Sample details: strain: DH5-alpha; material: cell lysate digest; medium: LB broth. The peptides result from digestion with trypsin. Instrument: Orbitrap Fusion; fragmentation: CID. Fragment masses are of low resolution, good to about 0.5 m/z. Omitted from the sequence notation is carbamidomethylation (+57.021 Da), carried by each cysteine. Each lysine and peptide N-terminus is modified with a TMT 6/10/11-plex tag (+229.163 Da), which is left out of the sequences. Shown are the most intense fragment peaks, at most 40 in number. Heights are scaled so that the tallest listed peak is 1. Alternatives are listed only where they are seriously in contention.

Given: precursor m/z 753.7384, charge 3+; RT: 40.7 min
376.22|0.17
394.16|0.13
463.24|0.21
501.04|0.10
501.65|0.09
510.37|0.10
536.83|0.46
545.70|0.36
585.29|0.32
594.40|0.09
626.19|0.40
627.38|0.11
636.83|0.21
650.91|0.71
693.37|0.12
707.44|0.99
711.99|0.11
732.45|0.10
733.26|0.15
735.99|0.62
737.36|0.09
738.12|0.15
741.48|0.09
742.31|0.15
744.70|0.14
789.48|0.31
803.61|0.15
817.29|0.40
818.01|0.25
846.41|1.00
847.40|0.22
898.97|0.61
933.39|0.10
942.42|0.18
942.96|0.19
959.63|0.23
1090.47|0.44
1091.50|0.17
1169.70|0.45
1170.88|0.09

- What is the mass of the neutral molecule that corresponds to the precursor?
  Applying (m/z − 1.00728) × 3 yields 2258.193 Da.

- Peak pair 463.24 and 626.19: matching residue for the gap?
  Spacing 162.95 -> tyrosine (Y), residue mass 163.06.

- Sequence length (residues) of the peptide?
  It contains 15 residues.

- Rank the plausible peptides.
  {"EYHQMTAPLIGYYSK": "99%"}

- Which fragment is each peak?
  376.22: y1; 394.16: b4^2+; 463.24: y2; 510.37: b6^2+; 536.83: y7^2+; 545.70: b7^2+; 585.29: y8^2+; 594.40: b8^2+; 626.19: y3; 627.38: y3 isotope; 650.91: b9^2+; 707.44: b10^2+; 735.99: b11^2+; 737.36: y11^2+; 789.48: y4; 817.29: b12^2+; 846.41: y5; 847.40: y5 isotope; 898.97: b13^2+; 933.39: b14-H2O^2+; 959.63: y6; 1090.47: b7; 1091.50: b7 isotope; 1169.70: y8; 1170.88: y8 isotope

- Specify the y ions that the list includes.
  y1, y2, y3, y4, y5, y6, y7, y8 and y11.